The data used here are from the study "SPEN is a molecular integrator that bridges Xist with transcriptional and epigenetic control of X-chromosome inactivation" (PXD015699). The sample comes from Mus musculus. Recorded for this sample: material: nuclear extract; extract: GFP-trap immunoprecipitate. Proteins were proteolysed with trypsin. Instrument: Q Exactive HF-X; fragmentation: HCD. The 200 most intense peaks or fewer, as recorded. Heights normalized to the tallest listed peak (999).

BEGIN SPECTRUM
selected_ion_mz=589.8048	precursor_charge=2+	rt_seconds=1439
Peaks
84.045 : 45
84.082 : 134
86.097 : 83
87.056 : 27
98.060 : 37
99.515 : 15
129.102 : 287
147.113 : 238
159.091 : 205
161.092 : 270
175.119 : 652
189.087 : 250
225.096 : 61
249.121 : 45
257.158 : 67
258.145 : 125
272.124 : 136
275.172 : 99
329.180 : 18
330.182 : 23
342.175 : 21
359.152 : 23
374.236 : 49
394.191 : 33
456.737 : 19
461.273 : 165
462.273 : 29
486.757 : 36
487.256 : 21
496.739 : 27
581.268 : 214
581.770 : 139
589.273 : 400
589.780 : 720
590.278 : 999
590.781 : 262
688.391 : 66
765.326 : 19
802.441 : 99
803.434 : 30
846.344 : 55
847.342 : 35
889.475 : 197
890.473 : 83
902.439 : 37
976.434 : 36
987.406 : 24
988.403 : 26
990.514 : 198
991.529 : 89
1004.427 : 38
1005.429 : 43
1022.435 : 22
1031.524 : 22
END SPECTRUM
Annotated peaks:
  147.113 y1 +K
  275.172 y2 +Q
  374.236 y3 +V
  461.273 y4 +S
  688.391 y6 +NL
  802.441 y7 +N
  889.475 y8 +S
  990.514 y9 +T
  189.087 b2 +ST
  129.102 y1-H2O
  258.145 y2-NH3
  486.757 y9-H2O^2+
  272.124 b3-H2O
  359.152 b4-H2O
  161.092 a2
  342.175 int(NNL)
  84.045 Q-NH3 immonium
  84.082 K-NH3 immonium
  86.097 L/I immonium
  87.056 N immonium
  462.273 y4 isotope
  487.256 y9-H2O^2+ isotope
  890.473 y8 isotope
Putative peptide: STTSNNLSVQK, almost certain, 99%
Chemical formula: C47H83N15O20
Calculated monoisotopic mass: 1177.5939 Da
Cleavages seen: 8 of 10
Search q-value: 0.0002
Protein: Paternally-expressed gene 3 protein (Peg3, Q3URU2)
Residues: 920-930
Precursor neutral mass: 1177.595 Da